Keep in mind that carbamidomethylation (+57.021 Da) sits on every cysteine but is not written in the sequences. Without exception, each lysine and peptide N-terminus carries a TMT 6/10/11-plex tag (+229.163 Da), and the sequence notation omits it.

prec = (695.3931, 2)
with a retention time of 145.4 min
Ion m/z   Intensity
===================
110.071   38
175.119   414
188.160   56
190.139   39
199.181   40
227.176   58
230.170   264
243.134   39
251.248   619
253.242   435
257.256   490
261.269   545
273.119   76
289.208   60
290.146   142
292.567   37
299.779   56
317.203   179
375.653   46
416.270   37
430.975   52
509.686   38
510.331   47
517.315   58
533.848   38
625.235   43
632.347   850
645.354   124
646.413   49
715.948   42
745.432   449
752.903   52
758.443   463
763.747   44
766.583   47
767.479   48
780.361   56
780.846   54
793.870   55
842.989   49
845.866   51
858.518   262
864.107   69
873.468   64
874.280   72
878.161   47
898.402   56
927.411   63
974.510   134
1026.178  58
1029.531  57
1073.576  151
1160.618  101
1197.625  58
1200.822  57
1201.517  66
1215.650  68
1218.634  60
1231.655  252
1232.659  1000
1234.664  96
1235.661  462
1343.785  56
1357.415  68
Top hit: SVTDILLEDR
Est. probability: 0.99
Could also be: none
PTMs: only the fixed ones
Theoretical neutral mass: 1388.7714 Da
Precursor mass error: +0.2 ppm
Share of listed intensity explained: 39%
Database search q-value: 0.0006
Protein match: Protein kinase domain-containing protein (MGAL_10B041998, A0A8B6DPF9)
Taxon: Mytilus galloprovincialis
Peaks accounted for:
- y1, 175.119
- whole tag, 230.170
- y2-17, 273.119
- a1, 289.208
- y2, 290.146
- b1, 317.203
- b2, 416.270
- b3, 517.315
- b4, 632.347
- y5, 645.354
- b5, 745.432
- y6, 758.443
- b6, 858.518
- y7, 873.468
- y8, 974.510
- y9, 1073.576
- b9, 1215.650

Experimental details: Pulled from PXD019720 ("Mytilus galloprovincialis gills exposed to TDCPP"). This one is from Mytilus galloprovincialis. Cleaved with trypsin. Acquisition was done on LTQ Orbitrap Elite.